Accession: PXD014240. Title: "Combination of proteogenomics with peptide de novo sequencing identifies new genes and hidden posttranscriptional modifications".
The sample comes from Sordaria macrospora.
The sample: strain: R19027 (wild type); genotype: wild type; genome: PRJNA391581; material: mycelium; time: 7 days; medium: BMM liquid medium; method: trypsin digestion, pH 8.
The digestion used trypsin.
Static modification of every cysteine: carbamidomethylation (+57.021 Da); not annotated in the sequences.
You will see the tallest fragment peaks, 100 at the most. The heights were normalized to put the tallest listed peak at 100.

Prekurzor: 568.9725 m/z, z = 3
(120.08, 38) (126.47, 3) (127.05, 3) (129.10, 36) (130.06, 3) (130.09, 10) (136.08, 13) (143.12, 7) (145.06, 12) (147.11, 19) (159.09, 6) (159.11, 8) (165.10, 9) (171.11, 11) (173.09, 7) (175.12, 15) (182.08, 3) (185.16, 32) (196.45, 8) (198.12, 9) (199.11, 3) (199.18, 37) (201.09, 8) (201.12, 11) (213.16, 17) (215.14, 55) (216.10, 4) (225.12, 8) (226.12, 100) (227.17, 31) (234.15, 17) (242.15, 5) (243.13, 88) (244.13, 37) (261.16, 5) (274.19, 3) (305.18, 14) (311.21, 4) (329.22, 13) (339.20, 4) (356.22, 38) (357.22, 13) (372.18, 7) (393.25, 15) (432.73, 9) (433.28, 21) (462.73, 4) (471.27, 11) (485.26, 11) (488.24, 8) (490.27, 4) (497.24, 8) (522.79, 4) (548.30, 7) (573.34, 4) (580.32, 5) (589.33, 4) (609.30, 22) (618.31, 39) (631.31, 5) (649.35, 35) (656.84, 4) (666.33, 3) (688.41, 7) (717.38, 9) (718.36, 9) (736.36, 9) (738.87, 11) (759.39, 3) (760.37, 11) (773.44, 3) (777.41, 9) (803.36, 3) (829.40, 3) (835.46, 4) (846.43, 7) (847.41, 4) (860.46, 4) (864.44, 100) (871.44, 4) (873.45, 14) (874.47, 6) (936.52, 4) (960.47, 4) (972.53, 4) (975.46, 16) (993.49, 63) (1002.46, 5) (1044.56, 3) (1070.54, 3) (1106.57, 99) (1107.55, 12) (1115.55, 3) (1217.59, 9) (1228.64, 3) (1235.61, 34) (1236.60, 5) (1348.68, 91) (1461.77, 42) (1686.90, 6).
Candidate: GSVILELESQTDKASK (firm)
Formula: C72H125N19O28; Calculated monoisotopic mass: 1703.8941 Da; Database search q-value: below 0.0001; Protein match: Leukotriene A(4) hydrolase (SMACR_06601, A0A8S9A0U2); Position in protein: 93-108; Neutral mass: 1703.896 Da
Peak assignments:
y8	864.44
b3-H2O	226.12
y10	1106.57
y12	1348.68
int(LE)	243.13
y9	993.49
int(LE-CO)	215.14
y13	1461.77
y11^2+	618.31
int(ILE)	356.22
int(IL-CO)	199.18
b3	244.13
y1-H2O	129.10
y6	649.35
y11	1235.61
int(VI-CO)	185.16
int(IL)	227.17
y11-H2O^2+	609.30
y4	433.28
y1	147.11
y2	234.15
int(VI)	213.16
y9-H2O	975.46
y3	305.18
a4	329.22
b4	357.22
b2	145.06
int(LELE)	485.26
y1-NH3	130.09
y7	777.41
y8^2+	432.73
y9-H2O^2+	488.24
y9^2+	497.24
int(LE-H2O)	225.12
int(ELE)	372.18
y5	548.30
y8-H2O	846.43
b4-H2O	339.20
y8-NH3	847.41
int(SQ)	216.10
b2-H2O	127.05
y7-H2O	759.39